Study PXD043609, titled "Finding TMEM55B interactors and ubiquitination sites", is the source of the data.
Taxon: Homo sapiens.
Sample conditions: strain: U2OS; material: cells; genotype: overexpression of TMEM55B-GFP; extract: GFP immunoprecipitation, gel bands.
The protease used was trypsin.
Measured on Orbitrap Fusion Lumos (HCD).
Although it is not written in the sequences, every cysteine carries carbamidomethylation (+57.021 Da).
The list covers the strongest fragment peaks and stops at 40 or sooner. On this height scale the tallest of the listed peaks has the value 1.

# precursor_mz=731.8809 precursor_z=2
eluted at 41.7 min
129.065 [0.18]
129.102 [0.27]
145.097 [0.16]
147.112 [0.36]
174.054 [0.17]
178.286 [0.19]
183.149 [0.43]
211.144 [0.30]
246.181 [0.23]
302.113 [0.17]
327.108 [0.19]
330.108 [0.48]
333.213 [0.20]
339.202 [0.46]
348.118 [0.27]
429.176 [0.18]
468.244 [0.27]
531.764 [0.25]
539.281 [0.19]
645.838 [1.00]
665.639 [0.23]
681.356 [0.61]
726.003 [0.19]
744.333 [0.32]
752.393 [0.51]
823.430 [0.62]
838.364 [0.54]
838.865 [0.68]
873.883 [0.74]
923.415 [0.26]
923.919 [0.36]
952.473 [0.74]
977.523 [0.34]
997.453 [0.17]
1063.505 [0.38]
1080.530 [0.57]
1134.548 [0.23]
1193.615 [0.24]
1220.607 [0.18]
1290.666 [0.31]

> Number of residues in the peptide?
14 residues.

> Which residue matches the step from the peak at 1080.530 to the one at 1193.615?
Delta = 113.085; match: leucine or isoleucine (L/I) (residue mass 113.084).

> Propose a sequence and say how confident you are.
{"TAPLQEAAGSYQVK": "near certain"}

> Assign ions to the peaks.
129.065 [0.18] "internal AG"
129.102 [0.27] "y_1-H2O+"
145.097 [0.16] "a_2+"
147.112 [0.36] "y_1+"
174.054 [0.17] "?"
178.286 [0.19] "?"
183.149 [0.43] "internal PL-CO"
211.144 [0.30] "internal PL"
246.181 [0.23] "y_2+"
302.113 [0.17] "?"
327.108 [0.19] "?"
330.108 [0.48] "?"
333.213 [0.20] "?"
339.202 [0.46] "internal PLQ"
348.118 [0.27] "?"
429.176 [0.18] "?"
468.244 [0.27] "internal PLQE"
531.764 [0.25] "y_10-H2O++"
539.281 [0.19] "internal PLQEA"
645.838 [1.00] "y_12++"
665.639 [0.23] "?"
681.356 [0.61] "y_6+"
726.003 [0.19] "?"
744.333 [0.32] "?"
752.393 [0.51] "y_7+"
823.430 [0.62] "y_8+"
838.364 [0.54] "?"
838.865 [0.68] "?"
873.883 [0.74] "?"
923.415 [0.26] "?"
923.919 [0.36] "?"
952.473 [0.74] "y_9+"
977.523 [0.34] "?"
997.453 [0.17] "?"
1063.505 [0.38] "y_10-NH3+"
1080.530 [0.57] "y_10+"
1134.548 [0.23] "?"
1193.615 [0.24] "y_11+"
1220.607 [0.18] "?"
1290.666 [0.31] "y_12+"

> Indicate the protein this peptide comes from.
E3 ubiquitin-protein ligase TRIM58 (TRIM58, Q8NG06), residues 129 to 142.

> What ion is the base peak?
The peak at m/z 645.838 belongs to y_12++, i.e. the last 12 residues (PLQEAAGSYQVK), charge 2+.